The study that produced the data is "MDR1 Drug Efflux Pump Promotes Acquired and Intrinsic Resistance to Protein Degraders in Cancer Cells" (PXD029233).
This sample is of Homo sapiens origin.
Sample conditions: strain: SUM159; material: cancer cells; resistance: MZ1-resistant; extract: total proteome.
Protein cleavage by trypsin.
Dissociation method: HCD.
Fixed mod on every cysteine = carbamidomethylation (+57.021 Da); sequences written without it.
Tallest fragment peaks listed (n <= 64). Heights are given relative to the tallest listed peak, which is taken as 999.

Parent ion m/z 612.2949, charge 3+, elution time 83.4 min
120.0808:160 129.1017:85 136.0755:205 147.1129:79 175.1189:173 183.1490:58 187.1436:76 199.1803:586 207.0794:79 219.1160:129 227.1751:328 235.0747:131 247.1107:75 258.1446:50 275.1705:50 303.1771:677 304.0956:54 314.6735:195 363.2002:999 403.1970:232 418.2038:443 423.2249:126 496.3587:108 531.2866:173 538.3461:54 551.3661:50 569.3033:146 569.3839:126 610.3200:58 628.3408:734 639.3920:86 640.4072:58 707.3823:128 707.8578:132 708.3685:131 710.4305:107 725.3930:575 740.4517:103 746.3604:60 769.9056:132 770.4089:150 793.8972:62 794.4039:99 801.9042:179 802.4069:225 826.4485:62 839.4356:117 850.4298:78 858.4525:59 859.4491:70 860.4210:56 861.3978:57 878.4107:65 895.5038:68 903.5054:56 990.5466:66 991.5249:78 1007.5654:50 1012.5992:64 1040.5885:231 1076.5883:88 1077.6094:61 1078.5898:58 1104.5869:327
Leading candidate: M[Oxidation]SSVFEDQNAATHLIR 90%
Molecular formula: C77H123N23O27S
Calculated mass: 1833.8679 Da
Precursor error: -2.8 ppm
Share of listed intensity explained: 10%
Bond coverage: 7 of 15
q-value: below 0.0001
Organism: Homo sapiens
Order taken from the database: M1-S2, S3-V4, F5-Q8, N9-A10, H13-I15
Identified fragments: {"immonium F": 120.0808, "y1": 175.1189, "a2": 207.0794, "b2": 235.0747, "b3-H2O": 304.0956, "y4": 538.3461, "y5": 639.3920, "y12^2+": 707.8578, "y6": 710.4305, "y8": 895.5038}